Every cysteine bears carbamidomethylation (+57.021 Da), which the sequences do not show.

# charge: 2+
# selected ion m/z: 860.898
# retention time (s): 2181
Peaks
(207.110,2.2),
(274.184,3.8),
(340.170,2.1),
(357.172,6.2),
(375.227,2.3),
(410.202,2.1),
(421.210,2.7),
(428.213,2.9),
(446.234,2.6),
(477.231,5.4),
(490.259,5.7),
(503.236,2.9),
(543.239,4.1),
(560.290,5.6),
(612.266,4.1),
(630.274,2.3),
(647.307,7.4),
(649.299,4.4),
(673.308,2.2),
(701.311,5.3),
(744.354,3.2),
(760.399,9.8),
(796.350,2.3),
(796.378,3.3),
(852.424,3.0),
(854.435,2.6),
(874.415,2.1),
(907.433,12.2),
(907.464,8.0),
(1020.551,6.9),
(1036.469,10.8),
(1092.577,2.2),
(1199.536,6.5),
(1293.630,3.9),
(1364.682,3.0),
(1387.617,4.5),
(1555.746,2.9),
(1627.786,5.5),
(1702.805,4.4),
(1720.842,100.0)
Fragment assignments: {"y2 +VR": 274.184, "y4 +DT": 490.259, "y8": 907.433, "y9 +Q(deam)": 1036.469, "y10 +Y": 1199.536, "y12 +ST": 1387.617, "b4": 421.210, "b7-H2O": 796.350, "a2": 207.110}
Potential peptides:
* FSVSTYQ(deam)SCVADTVR [confident, 99%]
Modified residues: deamidation on Q7 | Formula: C73H113N19O27S | Theoretical neutral mass: 1719.7774 Da | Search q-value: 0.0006 | Protein: UrcA family protein (CCNA_03896, A0A0H3IA78) | Protein positions: 127-141 | Protein's organism: Caulobacter vibrioides

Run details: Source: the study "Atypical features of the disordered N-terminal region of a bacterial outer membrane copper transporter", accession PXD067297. The sample comes from Caulobacter vibrioides NA1000. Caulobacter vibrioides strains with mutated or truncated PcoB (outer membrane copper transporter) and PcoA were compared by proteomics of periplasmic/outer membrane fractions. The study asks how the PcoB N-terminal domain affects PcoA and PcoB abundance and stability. Conditions of this sample: strain: NA1000; medium: PYE. The proteins underwent trypsin digestion. Analysis was carried out on timsTOF Pro.